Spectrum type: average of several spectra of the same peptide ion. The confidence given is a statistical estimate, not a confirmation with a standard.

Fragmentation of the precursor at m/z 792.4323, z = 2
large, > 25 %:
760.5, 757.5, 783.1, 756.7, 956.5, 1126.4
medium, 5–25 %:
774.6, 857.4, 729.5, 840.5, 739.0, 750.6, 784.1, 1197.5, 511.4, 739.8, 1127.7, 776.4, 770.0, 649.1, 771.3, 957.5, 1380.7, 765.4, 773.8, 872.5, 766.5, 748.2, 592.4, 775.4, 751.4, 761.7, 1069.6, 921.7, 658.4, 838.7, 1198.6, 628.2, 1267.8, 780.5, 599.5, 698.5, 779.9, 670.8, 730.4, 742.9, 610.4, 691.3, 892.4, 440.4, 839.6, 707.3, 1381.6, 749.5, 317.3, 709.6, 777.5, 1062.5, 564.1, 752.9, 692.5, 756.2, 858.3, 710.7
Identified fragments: 317.3 y3, 511.4 y5, 658.4 y6, 729.5 y7, 857.4 y8, 956.5 y9, 1069.6 y10, 1126.4 y11, 1197.5 y12, 599.5 y12²⁺, 649.1 y13²⁺, 698.5 y14²⁺, 628.2 b7, 1267.8 b13, 1380.7 b14, 440.4 b5-H2O, 610.4 b7-H2O, 783.1 precursor-H2O²⁺, 730.4 y7 M+1, 858.3 y8 M+1, 957.5 y9 M+1, 1198.6 y12 M+1, 1381.6 b14 M+1
Proposed sequence: STVVAGLVQAM[Oxidation]GHLGK
How sure: 99%
Mods: oxidation on M11 | Monoisotopic mass: 1582.8501 Da | Bonds covered: 12 of 15 | Species: Schizosaccharomyces pombe | Residues whose order the peaks leave open: S1-T2, G12-H13, G15-K16

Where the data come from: Origin (species): Schizosaccharomyces pombe. Precursors were fragmented using CID. Low-resolution MS/MS; allow 0.5 m/z on fragment masses.